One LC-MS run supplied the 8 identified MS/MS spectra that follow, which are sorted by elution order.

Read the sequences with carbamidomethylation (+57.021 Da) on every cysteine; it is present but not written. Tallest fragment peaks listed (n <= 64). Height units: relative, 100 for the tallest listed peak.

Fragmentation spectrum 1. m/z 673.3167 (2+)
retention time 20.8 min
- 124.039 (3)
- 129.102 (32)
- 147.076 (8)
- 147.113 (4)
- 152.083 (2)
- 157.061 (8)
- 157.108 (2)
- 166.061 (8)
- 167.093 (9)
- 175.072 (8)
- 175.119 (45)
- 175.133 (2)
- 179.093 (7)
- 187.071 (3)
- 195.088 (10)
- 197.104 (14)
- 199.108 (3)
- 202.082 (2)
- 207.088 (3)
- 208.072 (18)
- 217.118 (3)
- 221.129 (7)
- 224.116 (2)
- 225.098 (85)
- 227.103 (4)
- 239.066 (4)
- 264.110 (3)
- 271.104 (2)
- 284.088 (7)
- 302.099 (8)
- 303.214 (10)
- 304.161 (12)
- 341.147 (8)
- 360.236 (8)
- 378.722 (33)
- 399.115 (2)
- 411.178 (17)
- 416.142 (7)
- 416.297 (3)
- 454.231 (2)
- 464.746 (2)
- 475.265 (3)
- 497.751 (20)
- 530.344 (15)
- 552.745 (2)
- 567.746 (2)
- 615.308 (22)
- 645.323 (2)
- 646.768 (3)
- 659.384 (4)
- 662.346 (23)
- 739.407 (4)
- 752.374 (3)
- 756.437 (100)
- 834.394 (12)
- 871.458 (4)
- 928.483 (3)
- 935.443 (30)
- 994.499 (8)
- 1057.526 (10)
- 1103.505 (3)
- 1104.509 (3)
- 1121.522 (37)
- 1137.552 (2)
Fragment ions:
175.119  y_1 +R
303.214  y_2 +K
416.297  y_3 +I
530.344  y_4 +N
659.384  y_5 +E
756.437  y_6 +P
378.722  y_6^2
871.458  y_7 +D
928.483  y_8 +G
464.746  y_8^2
1057.526  y_9 +E
175.072  b_2 +SS
157.108  y_1-H2O
739.407  y_6-NH3
157.061  b_2-H2O
271.104  b_3-H2O
147.076  a_2
284.088  int(EGD-H2O)
302.099  int(EGD)
341.147  int(PEN)
416.142  int(NEGD)
454.231  int(PENI)
Assignment: SSNEGDPENIKR
Conf.: 0.90
Chemical formula: C53H88N18O23 | Cleavages seen: 10 of 11 | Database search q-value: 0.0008 | Source protein: Oligopeptidase F (pepF, Q73JD6) | Location: 105-116

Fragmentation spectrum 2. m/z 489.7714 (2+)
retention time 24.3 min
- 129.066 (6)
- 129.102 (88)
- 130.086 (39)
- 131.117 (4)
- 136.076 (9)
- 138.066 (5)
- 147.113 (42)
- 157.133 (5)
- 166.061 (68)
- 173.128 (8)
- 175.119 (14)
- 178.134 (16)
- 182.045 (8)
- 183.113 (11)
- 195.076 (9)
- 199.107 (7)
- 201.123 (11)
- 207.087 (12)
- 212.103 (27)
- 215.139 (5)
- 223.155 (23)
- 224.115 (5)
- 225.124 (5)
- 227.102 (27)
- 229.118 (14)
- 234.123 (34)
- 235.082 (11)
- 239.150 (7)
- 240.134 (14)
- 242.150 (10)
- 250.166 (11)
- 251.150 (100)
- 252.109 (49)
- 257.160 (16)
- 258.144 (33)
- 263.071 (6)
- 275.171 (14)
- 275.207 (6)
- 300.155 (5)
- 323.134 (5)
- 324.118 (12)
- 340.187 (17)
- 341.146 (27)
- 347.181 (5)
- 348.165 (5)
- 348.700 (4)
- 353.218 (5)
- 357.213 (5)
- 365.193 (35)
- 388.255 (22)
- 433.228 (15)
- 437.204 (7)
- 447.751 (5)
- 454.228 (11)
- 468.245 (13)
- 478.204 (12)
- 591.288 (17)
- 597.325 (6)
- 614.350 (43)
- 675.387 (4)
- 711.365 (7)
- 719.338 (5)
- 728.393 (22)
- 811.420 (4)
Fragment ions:
147.113  y_1 +K
275.171  y_2 +Q
388.255  y_3 +L
614.350  y_5 +PE
728.393  y_6 +N
433.228  y_7^2 +H
251.150  b_2 +IH
365.193  b_3 +N
591.288  b_5 +PE
129.102  y_1-H2O
130.086  y_1-NH3
257.160  y_2-H2O
258.144  y_2-NH3
597.325  y_5-NH3
711.365  y_6-NH3
347.181  b_3-H2O
348.165  b_3-NH3
223.155  a_2
323.134  int(NPE-H2O)
340.187  int(PEL)
341.146  int(NPE)
454.228  int(NPEL)
468.245  int(PELQ)
478.204  int(HNPE)
Assignment: IHNPELQK
Conf.: 0.99
Chemical formula: C43H71N13O13 | Cleavages seen: 6 of 7 | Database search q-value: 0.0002 | Source protein: Aspartate--tRNA(Asp/Asn) ligase (aspS, Q73MC2) | Location: 495-502

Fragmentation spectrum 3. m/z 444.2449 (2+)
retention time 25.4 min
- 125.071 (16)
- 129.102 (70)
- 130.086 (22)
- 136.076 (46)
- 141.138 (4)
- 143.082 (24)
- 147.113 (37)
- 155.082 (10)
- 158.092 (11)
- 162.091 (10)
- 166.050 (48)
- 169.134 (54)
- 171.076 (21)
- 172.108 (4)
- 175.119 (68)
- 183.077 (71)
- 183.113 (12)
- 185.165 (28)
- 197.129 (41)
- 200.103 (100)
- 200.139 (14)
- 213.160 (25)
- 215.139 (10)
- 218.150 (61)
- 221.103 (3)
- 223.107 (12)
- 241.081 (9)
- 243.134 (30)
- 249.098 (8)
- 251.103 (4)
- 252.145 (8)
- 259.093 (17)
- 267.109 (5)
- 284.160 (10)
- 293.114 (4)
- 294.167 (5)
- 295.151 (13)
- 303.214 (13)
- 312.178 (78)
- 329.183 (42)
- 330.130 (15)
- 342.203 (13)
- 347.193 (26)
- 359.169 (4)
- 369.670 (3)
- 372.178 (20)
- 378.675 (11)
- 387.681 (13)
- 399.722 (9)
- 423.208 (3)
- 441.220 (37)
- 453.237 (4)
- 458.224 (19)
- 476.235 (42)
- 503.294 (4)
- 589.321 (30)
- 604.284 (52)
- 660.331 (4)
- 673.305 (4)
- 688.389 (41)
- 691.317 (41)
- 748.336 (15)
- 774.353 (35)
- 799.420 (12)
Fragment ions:
147.113  y_1 +K
218.150  y_2 +A
347.193  y_3 +E
476.235  y_4 +E
589.321  y_5 +I
688.389  y_6 +V
200.103  b_2 +AQ
129.102  y_1-H2O
130.086  y_1-NH3
200.139  y_2-H2O
329.183  y_3-H2O
458.224  y_4-H2O
799.420  y_7-NH3
399.722  y_7-H2O^2
183.077  b_2-NH3
172.108  a_2
330.130  int(EEA)
342.203  int(VIE)
372.178  int(IEE)
Assignment: AQVIEEAK
Conf.: 0.99
Chemical formula: C38H66N10O14 | Cleavages seen: 6 of 7 | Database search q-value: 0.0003 | Source protein: Trans-2-enoyl-CoA reductase [NADH] (fabV, Q73Q47) | Location: 124-131

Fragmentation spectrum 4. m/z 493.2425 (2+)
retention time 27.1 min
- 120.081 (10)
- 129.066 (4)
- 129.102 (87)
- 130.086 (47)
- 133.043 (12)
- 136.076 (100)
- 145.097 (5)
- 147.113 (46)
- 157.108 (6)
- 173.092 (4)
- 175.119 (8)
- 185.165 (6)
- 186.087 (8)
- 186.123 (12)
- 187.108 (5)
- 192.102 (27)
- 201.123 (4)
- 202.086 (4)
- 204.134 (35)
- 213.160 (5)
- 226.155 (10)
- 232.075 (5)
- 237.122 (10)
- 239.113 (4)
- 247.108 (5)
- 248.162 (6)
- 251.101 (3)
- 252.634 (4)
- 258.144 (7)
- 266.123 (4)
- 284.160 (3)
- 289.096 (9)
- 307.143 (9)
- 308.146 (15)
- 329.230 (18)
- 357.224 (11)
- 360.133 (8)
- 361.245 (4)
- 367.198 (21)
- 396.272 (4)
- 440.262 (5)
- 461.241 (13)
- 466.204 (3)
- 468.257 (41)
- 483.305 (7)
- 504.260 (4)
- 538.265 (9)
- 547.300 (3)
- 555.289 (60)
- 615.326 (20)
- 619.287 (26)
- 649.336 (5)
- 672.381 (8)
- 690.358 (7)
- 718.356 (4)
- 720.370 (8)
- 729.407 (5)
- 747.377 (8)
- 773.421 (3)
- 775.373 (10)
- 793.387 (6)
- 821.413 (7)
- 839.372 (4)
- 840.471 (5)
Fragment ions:
147.113  y_1 +K
204.134  y_2 +G
367.198  y_3 +Y
357.224  b_3 +RTV
504.260  b_4 +M[+15.9949]
252.634  b_4^2
619.287  b_5 +D
839.372  b_7 +YG
129.102  y_1-H2O
130.086  y_1-NH3
186.123  y_2-H2O
187.108  y_2-NH3
440.262  b_4-CH4SO
555.289  b_5-CH4SO
718.356  b_6-CH4SO
775.373  b_7-CH4SO
329.230  a_3
461.241  precursor-CH4SO^2
136.076  Y immonium
Assignment: RTVM[+15.9949]DYGK
Conf.: 0.99
Chemical formula: C41H68N12O14S | Cleavages seen: 5 of 7 | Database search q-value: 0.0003 | Source protein: Flagellar filament outer layer protein (flaA, Q73M00) | Location: 49-56

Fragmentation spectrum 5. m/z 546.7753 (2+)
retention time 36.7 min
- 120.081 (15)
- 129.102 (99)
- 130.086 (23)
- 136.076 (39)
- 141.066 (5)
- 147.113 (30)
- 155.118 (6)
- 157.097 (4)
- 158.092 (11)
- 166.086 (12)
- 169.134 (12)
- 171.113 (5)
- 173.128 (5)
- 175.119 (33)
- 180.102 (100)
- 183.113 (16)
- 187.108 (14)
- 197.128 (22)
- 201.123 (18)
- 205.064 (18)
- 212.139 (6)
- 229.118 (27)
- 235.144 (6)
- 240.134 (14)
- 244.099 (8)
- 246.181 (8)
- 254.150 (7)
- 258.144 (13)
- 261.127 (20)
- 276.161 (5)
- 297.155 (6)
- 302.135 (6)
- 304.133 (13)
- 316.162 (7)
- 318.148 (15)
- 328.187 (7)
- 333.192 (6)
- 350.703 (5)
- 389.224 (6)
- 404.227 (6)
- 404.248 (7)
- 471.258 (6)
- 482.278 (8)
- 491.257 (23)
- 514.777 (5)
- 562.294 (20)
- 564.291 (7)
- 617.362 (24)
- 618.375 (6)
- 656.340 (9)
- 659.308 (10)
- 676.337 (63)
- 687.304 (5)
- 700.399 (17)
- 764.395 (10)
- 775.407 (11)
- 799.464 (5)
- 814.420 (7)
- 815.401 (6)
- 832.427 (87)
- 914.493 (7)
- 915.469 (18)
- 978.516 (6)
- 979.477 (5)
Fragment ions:
175.119  y_1 +R
404.227  y_4 +ASA
491.257  y_5 +S
562.294  y_6 +A
676.337  y_7 +N
775.407  y_8 +V
832.427  y_9 +G
261.127  b_2 +IM[+15.9949]
318.148  b_3 +G
158.092  y_1-NH3
316.162  y_3-NH3
659.308  y_7-NH3
814.420  y_9-H2O
815.401  y_9-NH3
915.469  y_10-CH4SO
197.128  b_2-CH4SO
254.150  b_3-CH4SO
514.777  precursor-CH4SO^2
304.133  int(M[+15.9949]GV)
Assignment: IM[+15.9949]GVNASASAR
Conf.: 0.99
Chemical formula: C43H77N15O16S | Cleavages seen: 7 of 10 | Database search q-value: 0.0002 | Source protein: Ion-translocating oxidoreductase complex subunit B (rnfB, Q73LH0) | Location: 88-98

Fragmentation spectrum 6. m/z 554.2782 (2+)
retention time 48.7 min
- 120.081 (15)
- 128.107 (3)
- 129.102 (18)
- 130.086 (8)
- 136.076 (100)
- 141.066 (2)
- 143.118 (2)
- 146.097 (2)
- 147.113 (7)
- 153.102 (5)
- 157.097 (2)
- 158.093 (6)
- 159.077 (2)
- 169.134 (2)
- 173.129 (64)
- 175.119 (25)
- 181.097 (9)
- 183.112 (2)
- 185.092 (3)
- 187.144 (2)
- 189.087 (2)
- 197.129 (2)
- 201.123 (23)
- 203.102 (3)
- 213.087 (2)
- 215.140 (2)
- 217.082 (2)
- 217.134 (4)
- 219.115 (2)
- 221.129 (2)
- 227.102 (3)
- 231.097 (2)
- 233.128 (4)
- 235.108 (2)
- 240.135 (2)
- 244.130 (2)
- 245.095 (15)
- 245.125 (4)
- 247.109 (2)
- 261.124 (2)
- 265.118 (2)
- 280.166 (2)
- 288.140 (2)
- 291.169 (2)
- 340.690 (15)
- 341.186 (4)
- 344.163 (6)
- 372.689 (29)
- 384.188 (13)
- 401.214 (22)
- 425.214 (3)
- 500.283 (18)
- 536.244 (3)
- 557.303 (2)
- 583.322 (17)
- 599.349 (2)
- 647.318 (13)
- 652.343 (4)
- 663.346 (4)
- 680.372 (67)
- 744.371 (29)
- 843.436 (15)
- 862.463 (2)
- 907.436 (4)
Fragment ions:
175.119  y_1 +R
401.214  y_3 +PE
500.283  y_4 +V
647.318  y_5 +M[+15.9949]
744.371  y_6 +P
372.689  y_6^2
907.436  y_7 +Y
201.123  b_2 +SL
158.093  y_1-NH3
384.188  y_3-NH3
583.322  y_5-CH4SO
680.372  y_6-CH4SO
340.690  y_6-CH4SO^2
843.436  y_7-CH4SO
183.112  b_2-H2O
173.129  a_2
169.134  int(VP-CO)
197.129  int(VP)
219.115  int(M[+15.9949]V-CO)
227.102  int(PE)
233.128  int(YP-CO)
245.095  int(PM[+15.9949])
247.109  int(M[+15.9949]V)
261.124  int(YP)
344.163  int(PM[+15.9949]V)
136.076  Y immonium
Assignment: SLYPM[+15.9949]VPER
Conf.: 0.99
Chemical formula: C49H78N12O15S | Cleavages seen: 6 of 8 | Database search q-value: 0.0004 | Source protein: Polyribonucleotide nucleotidyltransferase (pnp, Q73NW1) | Location: 408-416

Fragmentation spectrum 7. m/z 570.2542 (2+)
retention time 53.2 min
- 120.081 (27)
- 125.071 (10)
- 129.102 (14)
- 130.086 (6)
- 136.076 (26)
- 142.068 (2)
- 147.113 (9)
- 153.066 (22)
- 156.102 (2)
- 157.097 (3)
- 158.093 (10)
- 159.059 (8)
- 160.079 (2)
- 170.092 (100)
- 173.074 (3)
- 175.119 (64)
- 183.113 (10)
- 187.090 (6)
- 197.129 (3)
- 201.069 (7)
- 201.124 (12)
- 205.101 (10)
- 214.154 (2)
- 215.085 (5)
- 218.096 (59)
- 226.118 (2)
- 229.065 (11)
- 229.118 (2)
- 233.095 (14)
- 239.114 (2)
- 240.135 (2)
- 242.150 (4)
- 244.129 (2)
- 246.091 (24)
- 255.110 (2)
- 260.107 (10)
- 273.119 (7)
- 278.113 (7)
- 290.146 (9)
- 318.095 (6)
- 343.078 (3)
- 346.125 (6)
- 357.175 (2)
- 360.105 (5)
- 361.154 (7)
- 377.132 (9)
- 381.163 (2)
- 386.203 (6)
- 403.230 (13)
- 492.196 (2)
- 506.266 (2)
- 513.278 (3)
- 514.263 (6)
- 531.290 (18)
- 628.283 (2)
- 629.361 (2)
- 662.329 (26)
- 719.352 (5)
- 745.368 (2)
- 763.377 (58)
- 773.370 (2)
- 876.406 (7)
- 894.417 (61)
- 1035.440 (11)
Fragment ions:
175.119  y_1 +R
290.146  y_2 +D
403.230  y_3 +L
531.290  y_4 +Q
662.329  y_5 +M
763.377  y_6 +T
894.417  y_7 +M
246.091  b_2 +NM
377.132  b_3 +M
158.093  y_1-NH3
273.119  y_2-NH3
386.203  y_3-NH3
513.278  y_4-H2O
514.263  y_4-NH3
745.368  y_6-H2O
876.406  y_7-H2O
229.065  b_2-NH3
360.105  b_3-NH3
218.096  a_2
201.124  int(LD-CO)
205.101  int(MT-CO)
214.154  int(QL-CO)
215.085  int(MT-H2O)
229.118  int(LD)
233.095  int(MT)
242.150  int(QL)
260.107  int(MQ)
357.175  int(QLD)
361.154  int(TMQ)
492.196  int(MTMQ)
Assignment: NMMTMQLDR
Conf.: 0.99
Chemical formula: C44H78N14O15S3 | Cleavages seen: 7 of 8 | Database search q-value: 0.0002 | Source protein: Lipoprotein (TDE_2188, Q73KM9) | Location: 190-198

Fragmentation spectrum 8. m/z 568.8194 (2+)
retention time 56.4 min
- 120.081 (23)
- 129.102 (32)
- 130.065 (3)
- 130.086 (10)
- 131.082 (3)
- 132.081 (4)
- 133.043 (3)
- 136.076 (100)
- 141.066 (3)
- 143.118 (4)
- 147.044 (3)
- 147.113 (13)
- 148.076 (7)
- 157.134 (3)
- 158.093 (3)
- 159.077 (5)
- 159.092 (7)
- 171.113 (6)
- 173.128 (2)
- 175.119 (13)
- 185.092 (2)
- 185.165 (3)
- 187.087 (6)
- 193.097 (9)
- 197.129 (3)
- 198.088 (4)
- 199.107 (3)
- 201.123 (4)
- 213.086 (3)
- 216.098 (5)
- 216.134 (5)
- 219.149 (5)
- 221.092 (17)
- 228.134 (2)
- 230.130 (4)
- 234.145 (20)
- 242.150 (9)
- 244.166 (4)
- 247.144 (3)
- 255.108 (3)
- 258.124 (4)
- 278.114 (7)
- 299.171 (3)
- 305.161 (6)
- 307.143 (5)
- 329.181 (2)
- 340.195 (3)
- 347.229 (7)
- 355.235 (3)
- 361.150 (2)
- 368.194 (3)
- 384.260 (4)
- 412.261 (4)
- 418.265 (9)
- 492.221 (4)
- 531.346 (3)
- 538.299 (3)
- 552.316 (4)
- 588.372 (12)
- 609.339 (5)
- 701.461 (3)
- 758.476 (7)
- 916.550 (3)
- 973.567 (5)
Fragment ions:
147.113  y_1 +K
234.145  y_2 +S
347.229  y_3 +I
418.265  y_4 +A
531.346  y_5 +L
588.372  y_6 +G
701.461  y_7 +L
758.476  y_8 +G
916.550  y_10 +GT
973.567  y_11 +G
221.092  b_2 +YG
278.114  b_3 +G
129.102  y_1-H2O
130.086  y_1-NH3
216.134  y_2-H2O
361.150  b_4-H2O
193.097  a_2
131.082  int(GT-CO)
141.066  int(GT-H2O)
143.118  int(GL-CO)
159.077  int(GT)
171.113  int(GL)
173.128  int(IS-CO)
198.088  int(GGT-H2O)
201.123  int(IS)
216.098  int(GGT)
228.134  int(GLG)
242.150  int(GLA)
329.181  int(GTGL)
355.235  int(LGLA)
136.076  Y immonium
Assignment: YGGTGLGLAISK
Conf.: 0.99
Chemical formula: C51H85N13O16 | Cleavages seen: 11 of 11 | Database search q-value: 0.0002 | Source protein: histidine kinase (TDE_2502, Q73JV9) | Location: 337-348

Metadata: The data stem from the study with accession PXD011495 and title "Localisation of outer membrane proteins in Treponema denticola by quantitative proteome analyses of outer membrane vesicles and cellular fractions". Sample organism: Treponema denticola ATCC 35405. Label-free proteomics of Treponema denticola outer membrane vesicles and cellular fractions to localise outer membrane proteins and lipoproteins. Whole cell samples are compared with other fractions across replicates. Sample conditions: strain: ATCC 35405. Proteins were cut into peptides with trypsin. Tandem mass spectra were obtained on Q Exactive.